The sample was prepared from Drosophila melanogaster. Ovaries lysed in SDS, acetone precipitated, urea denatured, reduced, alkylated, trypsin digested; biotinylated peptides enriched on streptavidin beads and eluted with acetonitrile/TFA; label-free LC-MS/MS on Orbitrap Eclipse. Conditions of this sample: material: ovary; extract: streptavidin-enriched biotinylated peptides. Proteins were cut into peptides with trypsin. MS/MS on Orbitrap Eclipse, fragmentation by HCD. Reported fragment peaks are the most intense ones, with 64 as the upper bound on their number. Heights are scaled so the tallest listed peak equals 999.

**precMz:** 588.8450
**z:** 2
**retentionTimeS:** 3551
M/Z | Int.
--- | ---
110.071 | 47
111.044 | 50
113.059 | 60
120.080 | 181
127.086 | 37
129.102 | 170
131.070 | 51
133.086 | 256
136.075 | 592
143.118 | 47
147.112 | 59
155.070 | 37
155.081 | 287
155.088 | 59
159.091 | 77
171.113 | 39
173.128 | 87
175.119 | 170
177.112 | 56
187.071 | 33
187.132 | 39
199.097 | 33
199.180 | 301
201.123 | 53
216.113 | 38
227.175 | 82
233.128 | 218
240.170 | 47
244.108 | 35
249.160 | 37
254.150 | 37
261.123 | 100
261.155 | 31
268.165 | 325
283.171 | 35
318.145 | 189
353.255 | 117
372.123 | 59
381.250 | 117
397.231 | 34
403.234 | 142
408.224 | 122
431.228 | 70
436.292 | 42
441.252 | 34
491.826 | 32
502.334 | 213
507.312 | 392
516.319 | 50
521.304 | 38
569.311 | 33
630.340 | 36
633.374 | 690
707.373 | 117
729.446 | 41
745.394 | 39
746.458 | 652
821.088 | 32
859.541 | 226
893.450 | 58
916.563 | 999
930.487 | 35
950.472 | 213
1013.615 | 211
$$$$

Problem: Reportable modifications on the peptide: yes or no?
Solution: No, none to report.

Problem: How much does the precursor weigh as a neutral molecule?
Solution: 1175.675 Da. Working: subtract the proton mass 1.00728 from the m/z, then multiply by 2.

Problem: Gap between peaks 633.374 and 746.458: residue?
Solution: Gap: 113.084 | Match: leucine or isoleucine (L/I) | Residue mass: 113.084

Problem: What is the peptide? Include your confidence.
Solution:
- YPGLIMTIIR - high

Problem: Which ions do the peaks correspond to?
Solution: 175.12 = y1+, 502.33 = y4+, 633.37 = y5+, 746.46 = y6+, 859.54 = y7+, 916.56 = y8+, 1013.62 = y9+, 507.31 = y9++, 261.12 = b2+, 318.15 = b3+, 431.23 = b4+, 233.13 = a2+, 403.23 = a4+, 127.09 = int PG-CO, 143.12 = int GL-CO, 155.08 = int PG, 171.11 = int GL, 199.18 = int LI-CO, 227.18 = int LI, 268.17 = int PGL, 381.25 = int PGLI, 136.08 = immonium Y

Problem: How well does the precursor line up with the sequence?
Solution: The theoretical value, m/z 588.8441, yields a relative error of +1.5 ppm.

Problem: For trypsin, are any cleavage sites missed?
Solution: There are none.

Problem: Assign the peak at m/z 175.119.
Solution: The signal at m/z 175.119 corresponds to y1+, namely the last residue (R), charge 1+.